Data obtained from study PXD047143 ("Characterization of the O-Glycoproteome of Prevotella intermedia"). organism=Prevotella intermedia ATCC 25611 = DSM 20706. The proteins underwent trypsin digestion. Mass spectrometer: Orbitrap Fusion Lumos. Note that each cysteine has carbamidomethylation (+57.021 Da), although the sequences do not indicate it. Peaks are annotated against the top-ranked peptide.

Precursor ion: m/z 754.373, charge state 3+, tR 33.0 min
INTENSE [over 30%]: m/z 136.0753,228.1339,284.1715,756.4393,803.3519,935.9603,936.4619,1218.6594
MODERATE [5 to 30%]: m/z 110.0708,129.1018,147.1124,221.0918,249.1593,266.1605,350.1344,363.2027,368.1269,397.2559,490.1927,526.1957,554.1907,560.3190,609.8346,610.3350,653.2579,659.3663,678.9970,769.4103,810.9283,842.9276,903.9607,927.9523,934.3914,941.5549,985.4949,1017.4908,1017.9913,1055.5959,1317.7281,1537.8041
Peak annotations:
- 110.07: imm H
- 129.10: y1-H2O
- 136.08: imm Y
- 147.11: y1
- 221.09: int. YG
- 228.13: b3
- 266.16: y2-H2O
- 284.17: y2
- 350.13: int. YGE
- 368.13: int. M(+15.99)GY
- 397.26: y3
- 560.32: y4
- 609.83: y10++
- 610.34: int. PVYLH
- 659.37: y11++
- 756.44: y6
- 769.41: y13++
- 810.93: y14-CH4SO++
- 842.93: y14++
- 903.96: y16-CH4SO++
- 935.96: y16++
- 936.46: y16++ 13C
- 941.55: y8
- 985.49: y17-CH4SO++
- 1017.49: y17++
- 1017.99: y17++ 13C
- 1055.60: y9
- 1218.66: y10
- 1317.73: y11
- 1537.80: y13
Proposed sequence: GGIYGEM(+15.99)GYVYNGKPVYLHK (tentative, 50%); else GGLYGEM(+15.99)GYVYNGKPVYLHK (tentative, 50%)
Observed mass: 2260.097 Da